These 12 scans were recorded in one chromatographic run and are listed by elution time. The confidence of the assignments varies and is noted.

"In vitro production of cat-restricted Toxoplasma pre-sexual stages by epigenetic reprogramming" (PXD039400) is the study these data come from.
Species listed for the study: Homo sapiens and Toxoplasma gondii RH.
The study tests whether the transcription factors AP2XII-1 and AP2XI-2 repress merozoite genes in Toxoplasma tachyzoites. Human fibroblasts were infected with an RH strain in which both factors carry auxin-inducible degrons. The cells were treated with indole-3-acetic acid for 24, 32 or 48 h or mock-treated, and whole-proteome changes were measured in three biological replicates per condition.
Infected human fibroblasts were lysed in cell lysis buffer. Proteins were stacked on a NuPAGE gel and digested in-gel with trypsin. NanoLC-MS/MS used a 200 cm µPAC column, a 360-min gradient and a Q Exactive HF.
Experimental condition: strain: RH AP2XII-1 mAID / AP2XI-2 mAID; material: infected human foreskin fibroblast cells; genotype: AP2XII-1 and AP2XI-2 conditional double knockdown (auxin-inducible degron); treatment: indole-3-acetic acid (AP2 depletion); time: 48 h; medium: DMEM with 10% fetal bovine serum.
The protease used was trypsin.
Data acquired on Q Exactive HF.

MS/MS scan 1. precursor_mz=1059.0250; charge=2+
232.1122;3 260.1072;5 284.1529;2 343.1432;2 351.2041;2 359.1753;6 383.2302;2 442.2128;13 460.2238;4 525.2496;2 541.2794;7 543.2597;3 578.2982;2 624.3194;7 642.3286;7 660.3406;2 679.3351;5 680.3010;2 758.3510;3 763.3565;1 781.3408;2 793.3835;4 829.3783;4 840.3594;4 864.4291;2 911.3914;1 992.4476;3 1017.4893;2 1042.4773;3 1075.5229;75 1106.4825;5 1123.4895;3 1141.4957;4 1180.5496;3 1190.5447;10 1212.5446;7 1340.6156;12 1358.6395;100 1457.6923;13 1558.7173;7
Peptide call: C(cam)VVTVTVPADPNANTC(cam)TVAK
ID confidence: near certain
Share of listed intensity explained: 70%; Bonds covered: 10 of 19; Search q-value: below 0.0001; Organism: Toxoplasma gondii; Order not shown by the fragments: C1-V2, V5-T6, P8-A9, P11-N12, N14-T15, C16-K20
Annotation: 232.11 (a2), 260.11 (b2), 359.18 (b3), 442.21 (b4-H2O), 460.22 (b4), 541.28 (b5-H2O), 578.30 (y5), 642.33 (b6-H2O), 660.34 (b6), 793.38 (y7), 864.43 (y8), 1075.52 (y10), 1190.54 (y11), 1358.64 (y13)

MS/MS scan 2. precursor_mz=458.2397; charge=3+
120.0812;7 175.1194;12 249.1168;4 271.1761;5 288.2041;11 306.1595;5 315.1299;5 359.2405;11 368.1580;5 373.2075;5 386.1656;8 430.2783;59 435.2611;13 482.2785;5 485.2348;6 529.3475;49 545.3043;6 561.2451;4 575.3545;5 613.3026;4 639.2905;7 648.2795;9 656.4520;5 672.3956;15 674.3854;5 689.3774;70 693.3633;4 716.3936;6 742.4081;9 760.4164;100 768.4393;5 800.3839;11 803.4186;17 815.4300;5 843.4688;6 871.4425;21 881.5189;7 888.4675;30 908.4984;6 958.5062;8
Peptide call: GGEAAVQAC(cam)VAALR
ID confidence: near certain
Share of listed intensity explained: 69%; Bonds covered: 10 of 13; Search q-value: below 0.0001; Organism: Toxoplasma gondii; Order not shown by the fragments: G1-A4
Annotation: 175.12 (y1), 271.18 (y2-NH3), 288.20 (y2), 315.13 (b4), 359.24 (y3), 368.16 (b5-H2O), 386.17 (b5), 430.28 (y4), 485.23 (b6), 529.35 (y5), 613.30 (b7), 689.38 (y6), 760.42 (y7), 871.44 (y8-NH3), 888.47 (y8)

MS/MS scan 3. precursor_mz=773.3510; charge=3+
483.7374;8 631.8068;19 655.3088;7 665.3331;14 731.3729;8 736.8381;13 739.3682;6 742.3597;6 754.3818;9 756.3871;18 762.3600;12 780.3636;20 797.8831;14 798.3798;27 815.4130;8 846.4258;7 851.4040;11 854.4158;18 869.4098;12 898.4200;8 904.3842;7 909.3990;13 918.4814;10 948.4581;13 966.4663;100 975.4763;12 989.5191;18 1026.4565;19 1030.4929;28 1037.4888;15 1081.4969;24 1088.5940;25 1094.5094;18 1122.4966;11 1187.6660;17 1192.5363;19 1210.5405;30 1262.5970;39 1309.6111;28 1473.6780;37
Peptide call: ESAC(cam)YIAFNPQKEDAQGFDK
ID confidence: very likely
Share of listed intensity explained: 26%; Bonds covered: 8 of 19; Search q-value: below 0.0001; Organism: Toxoplasma gondii; Order not shown by the fragments: E1-Y5, F8-N9, P10-Q11, A15-K20
Annotation: 631.81 (y11^2), 665.33 (y6), 762.36 (y13^2), 780.36 (y7), 797.88 (y14^2), 798.38 (y14^2+i), 854.42 (y15^2), 909.40 (y8), 1037.49 (y9), 1262.60 (y11)

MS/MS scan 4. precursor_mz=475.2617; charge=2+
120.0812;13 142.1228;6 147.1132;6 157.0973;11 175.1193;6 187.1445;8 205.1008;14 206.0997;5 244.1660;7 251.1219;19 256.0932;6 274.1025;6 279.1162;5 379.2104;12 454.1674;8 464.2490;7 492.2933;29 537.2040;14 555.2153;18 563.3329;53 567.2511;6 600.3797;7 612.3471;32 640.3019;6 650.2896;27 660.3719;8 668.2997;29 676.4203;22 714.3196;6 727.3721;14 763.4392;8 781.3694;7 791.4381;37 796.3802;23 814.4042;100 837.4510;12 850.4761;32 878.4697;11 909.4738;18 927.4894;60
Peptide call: ASDLALFGR
ID confidence: near certain
Share of listed intensity explained: 27%; Bonds covered: 7 of 8; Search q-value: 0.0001; Organism: Toxoplasma gondii; Order not shown by the fragments: F7-G8
Annotation: 120.08 (immonium F), 175.12 (y1), 256.09 (b3-H2O), 274.10 (b3), 379.21 (y3), 492.29 (y4), 563.33 (y5), 676.42 (y6), 791.44 (y7), 878.47 (y8)
Probably co-isolated: LTMFLSDHNTIK, charge 3, m/z 473.92; its peaks: 147.11 (y1), 612.35 (y5), 727.37 (y6), 814.40 (y7), 927.49 (y8)

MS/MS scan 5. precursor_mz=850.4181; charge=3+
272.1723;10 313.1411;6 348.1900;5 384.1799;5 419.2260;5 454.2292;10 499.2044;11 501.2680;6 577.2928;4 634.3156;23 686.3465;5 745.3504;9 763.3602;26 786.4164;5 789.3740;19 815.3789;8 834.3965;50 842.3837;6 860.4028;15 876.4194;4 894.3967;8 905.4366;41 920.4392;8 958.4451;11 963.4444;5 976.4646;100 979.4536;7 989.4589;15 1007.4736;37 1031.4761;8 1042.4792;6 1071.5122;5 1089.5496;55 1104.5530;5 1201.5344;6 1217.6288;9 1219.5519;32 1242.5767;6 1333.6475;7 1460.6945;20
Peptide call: LALSSDGSEFPDLQIAAAEGSAAGGSK
ID confidence: near certain
Share of listed intensity explained: 75%; Bonds covered: 13 of 26; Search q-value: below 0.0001; Organism: Toxoplasma gondii; Order not shown by the fragments: L1-E9, P11-D12, S21-A22, G24-K27
Annotation: 348.19 (y4), 419.23 (y5), 454.23 (int(PDLQ)), 577.29 (y7), 634.32 (y8), 745.35 (y9-H2O), 763.36 (y9), 834.40 (y10), 842.38 (b9-H2O), 860.40 (b9), 905.44 (y11), 976.46 (y12), 989.46 (b10-H2O), 1007.47 (b10), 1089.55 (y13), 1201.53 (b12-H2O), 1217.63 (y14), 1219.55 (b12), 1460.69 (b14)

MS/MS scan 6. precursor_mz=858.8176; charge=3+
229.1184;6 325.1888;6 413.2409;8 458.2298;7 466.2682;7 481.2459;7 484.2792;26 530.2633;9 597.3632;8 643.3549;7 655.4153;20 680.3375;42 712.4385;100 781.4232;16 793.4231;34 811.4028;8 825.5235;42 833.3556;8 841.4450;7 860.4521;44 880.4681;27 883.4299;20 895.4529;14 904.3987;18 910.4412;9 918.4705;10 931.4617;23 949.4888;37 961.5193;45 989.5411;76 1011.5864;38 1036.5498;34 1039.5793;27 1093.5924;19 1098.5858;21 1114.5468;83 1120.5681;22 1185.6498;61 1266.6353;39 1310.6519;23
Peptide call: EVLAALPPASQAQISSWLGPVQLAK
ID confidence: very likely
Share of listed intensity explained: 38%; Bonds covered: 9 of 24; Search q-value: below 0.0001; Organism: Toxoplasma gondii; Order not shown by the fragments: E1-V2, L3-A4, P7-I14, P20-K25
Annotation: 229.12 (b2), 325.19 (int(PVQ)), 413.24 (b4), 466.27 (b5-H2O), 484.28 (b5), 597.36 (b6), 655.42 (y6), 712.44 (y7), 825.52 (y8), 989.54 (y19^2), 1011.59 (y9), 1185.65 (y11)

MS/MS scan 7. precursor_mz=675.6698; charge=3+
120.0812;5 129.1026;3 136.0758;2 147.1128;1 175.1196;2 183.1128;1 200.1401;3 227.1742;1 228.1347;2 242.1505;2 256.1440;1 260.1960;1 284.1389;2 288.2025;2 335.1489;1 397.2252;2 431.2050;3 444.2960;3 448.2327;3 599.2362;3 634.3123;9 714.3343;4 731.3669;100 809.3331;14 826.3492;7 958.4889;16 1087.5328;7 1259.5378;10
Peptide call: NLGC(cam)YFALQNLPWLC(cam)R
ID confidence: near certain
Share of listed intensity explained: 85%; Bonds covered: 8 of 15; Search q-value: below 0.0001; Organism: Toxoplasma gondii; Order not shown by the fragments: N1-L2, G3-A7, L8-Q9, N10-L11
Annotation: 120.08 (immonium F), 136.08 (immonium Y), 175.12 (y1), 200.14 (a2), 228.13 (b2), 242.15 (int(LQ)), 256.14 (int(PW-CO)), 284.14 (int(PW)), 335.15 (y2), 397.23 (int(LPW)), 431.21 (y3-NH3), 448.23 (y3), 634.31 (y4), 714.33 (y5-NH3), 731.37 (y5), 809.33 (b7-NH3), 826.35 (b7), 958.49 (y7)

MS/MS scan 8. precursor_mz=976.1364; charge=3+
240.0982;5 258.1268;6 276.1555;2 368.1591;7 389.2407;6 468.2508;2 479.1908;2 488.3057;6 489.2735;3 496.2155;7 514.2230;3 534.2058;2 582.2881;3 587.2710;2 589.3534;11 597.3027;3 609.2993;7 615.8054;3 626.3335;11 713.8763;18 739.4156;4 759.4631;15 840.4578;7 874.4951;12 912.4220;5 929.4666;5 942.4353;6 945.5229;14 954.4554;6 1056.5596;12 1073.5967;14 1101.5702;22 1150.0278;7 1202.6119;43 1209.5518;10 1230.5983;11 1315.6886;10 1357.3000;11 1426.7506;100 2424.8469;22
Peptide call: KEEPEPETEAVSSSQEIPTM(ox)PQPIEK
ID confidence: toss-up
Annotation: 276.16 (y2), 389.24 (y3), 468.25 (int(QEIP)), 713.88 (y12^2), 929.47 (y17^2), 1056.56 (y9), 1426.75 (y12)

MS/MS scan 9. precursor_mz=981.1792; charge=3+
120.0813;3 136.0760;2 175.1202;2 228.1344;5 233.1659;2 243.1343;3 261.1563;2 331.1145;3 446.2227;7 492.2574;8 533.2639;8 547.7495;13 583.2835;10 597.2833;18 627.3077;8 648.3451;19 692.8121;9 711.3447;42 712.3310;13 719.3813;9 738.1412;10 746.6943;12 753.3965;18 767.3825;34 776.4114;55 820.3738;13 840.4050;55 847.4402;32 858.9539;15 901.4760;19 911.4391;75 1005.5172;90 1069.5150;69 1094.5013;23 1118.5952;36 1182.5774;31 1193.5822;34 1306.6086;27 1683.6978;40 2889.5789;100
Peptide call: EEGSGHAGAIAGGVIGGLLLLSAAGAGVAYM(ox)R
ID confidence: very likely
Share of listed intensity explained: 60%; Bonds covered: 9 of 31; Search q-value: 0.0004; Organism: Toxoplasma gondii; Order not shown by the fragments: E1-G13, I15-L18, S22-A23, G25-M31
Annotation: 136.08 (immonium Y), 175.12 (y1), 228.13 (int(IGG)), 492.26 (y4-CH4SO), 547.75 (b13^2), 583.28 (y12-NH3^2), 597.28 (b14^2), 648.35 (y13^2), 719.38 (y7-CH4SO), 767.38 (b18^2), 776.41 (y8-CH4SO), 840.41 (y8), 847.44 (y9-CH4SO), 911.44 (y9), 1005.52 (y11-CH4SO), 1069.52 (y11), 1094.50 (b13), 1118.60 (y12-CH4SO), 1182.58 (y12)

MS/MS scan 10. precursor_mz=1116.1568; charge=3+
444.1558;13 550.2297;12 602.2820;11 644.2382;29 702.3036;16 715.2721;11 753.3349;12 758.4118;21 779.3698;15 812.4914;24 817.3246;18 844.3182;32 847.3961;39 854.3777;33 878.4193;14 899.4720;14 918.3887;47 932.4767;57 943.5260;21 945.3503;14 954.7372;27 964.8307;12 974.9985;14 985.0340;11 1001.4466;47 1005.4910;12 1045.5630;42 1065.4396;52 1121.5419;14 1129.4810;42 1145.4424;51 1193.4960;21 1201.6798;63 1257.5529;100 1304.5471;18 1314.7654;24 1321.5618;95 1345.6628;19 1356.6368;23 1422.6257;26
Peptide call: LTPGC(cam)EAEAETEAIC(cam)FFVQQFTDM(ox)EHNR
ID confidence: toss-up
Annotation: 444.16 (int(PGC(cam)E)), 644.24 (int(PGC(cam)EAE)), 702.30 (y5), 817.32 (y6), 854.38 (y7-CH4SO), 918.39 (y7), 1001.45 (y8-CH4SO), 1065.44 (y8), 1193.50 (y9), 1257.55 (y10-CH4SO), 1304.55 (y10-NH3), 1321.56 (y10), 1356.64 (y11-CH4SO)

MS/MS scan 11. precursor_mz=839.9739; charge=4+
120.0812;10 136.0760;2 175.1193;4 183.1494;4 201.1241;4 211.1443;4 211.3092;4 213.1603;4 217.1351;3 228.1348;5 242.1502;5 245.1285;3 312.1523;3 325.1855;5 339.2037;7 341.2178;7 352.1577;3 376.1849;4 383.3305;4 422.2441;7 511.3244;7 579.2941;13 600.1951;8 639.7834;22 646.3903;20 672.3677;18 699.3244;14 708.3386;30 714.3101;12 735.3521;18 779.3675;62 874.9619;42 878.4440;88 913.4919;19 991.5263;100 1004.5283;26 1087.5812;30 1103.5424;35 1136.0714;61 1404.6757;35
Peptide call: VQLVAAFLDLPLQTVPFTVGKDDKDPAFLAK
ID confidence: toss-up
Annotation: 120.08 (immonium F), 201.12 (y2-NH3), 228.13 (b2), 341.22 (b3), 511.32 (b5), 646.39 (y6), 874.96 (y16^2), 1004.53 (y9)

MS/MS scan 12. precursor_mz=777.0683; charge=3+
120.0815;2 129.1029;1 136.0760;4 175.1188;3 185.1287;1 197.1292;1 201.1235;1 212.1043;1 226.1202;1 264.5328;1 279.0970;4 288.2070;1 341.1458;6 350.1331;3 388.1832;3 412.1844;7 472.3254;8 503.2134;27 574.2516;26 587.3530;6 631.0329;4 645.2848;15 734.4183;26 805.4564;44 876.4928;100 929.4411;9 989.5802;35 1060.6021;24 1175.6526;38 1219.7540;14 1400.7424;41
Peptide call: (pyro)-QLYDAAVNAPQDAIAAFDAILR
ID confidence: near certain
Share of listed intensity explained: 95%; Bonds covered: 15 of 21; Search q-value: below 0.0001; Organism: Toxoplasma gondii; Order not shown by the fragments: Q1-Y3, V7-A9, P10-Q11, A19-I20
Annotation: 120.08 (immonium F), 136.08 (immonium Y), 175.12 (y1), 185.13 (int(AI)), 197.13 (a2), 226.12 (int(PQ)), 279.10 (int(YD)), 288.21 (y2), 341.15 (int(PQD)), 350.13 (int(YDA)), 388.18 (b3), 412.18 (int(APQD)), 472.33 (y4), 503.21 (b4), 574.25 (b5), 587.35 (y5), 645.28 (b6), 734.42 (y6), 805.46 (y7), 876.49 (y8), 929.44 (b9), 989.58 (y9), 1060.60 (y10), 1175.65 (y11), 1400.74 (y13)